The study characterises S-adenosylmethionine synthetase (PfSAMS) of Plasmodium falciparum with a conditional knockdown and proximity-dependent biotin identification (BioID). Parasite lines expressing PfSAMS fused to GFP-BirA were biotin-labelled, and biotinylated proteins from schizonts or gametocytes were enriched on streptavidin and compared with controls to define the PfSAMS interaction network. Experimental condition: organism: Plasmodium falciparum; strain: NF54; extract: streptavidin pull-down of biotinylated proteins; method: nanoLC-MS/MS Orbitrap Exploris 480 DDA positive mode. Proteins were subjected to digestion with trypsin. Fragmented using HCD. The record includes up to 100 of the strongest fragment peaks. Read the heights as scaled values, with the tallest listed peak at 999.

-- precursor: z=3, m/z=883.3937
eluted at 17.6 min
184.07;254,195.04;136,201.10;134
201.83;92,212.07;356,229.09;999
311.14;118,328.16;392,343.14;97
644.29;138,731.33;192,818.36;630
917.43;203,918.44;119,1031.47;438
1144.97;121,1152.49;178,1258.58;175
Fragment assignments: 644.29 y5, 731.33 y6, 818.36 y7, 917.43 y8, 1031.47 y9, 1258.58 y11, 229.09 b2, 328.16 b3, 1152.49 y20-NH3²⁺, 212.07 b2-NH3, 311.14 b3-NH3, 201.10 a2
Proposed peptide: NNVSYQNNNNNNNINVSSSNHMR - highly likely
Mods: none | Elemental formula: C103H162N40O41S | Monoisotopic mass: 2647.1542 Da | Bond coverage: 8 of 22 | Measured neutral mass: 2647.159 Da | Order not shown by the fragments: S4-N12, N13-I14, S19-R23